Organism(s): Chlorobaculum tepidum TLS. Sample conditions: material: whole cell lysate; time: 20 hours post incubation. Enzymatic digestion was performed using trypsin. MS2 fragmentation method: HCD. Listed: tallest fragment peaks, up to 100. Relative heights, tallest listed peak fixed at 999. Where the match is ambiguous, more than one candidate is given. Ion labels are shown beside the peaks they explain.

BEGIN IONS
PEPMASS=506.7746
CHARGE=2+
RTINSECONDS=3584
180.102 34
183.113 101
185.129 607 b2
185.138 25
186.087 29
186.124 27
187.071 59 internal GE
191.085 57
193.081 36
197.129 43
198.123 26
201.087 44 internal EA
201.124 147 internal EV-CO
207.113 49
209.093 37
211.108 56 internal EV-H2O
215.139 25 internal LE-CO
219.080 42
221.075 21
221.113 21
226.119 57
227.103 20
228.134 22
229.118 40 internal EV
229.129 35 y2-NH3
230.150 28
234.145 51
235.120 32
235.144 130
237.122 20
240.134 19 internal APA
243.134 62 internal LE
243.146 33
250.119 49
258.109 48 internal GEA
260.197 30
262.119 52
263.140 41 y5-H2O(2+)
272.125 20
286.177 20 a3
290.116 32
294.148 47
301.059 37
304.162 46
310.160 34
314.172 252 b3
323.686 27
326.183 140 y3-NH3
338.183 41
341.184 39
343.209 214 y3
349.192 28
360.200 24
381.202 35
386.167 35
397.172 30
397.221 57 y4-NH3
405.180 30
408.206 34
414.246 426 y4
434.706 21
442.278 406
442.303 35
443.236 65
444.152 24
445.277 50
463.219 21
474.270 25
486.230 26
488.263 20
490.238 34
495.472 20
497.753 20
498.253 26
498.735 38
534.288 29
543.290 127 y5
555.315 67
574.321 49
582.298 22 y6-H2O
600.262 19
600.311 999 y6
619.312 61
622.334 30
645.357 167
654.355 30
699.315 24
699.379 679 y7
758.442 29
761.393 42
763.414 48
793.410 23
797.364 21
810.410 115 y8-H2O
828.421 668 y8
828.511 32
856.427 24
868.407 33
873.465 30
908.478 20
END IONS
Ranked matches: {"ALEVGEAPAR": 0.99}
PTMs: none
Precursor error: -0.3 ppm
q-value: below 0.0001
From protein: Type III restriction system endonuclease (res, Q8KDY3)
Location: 968-977
Species: Chlorobaculum tepidum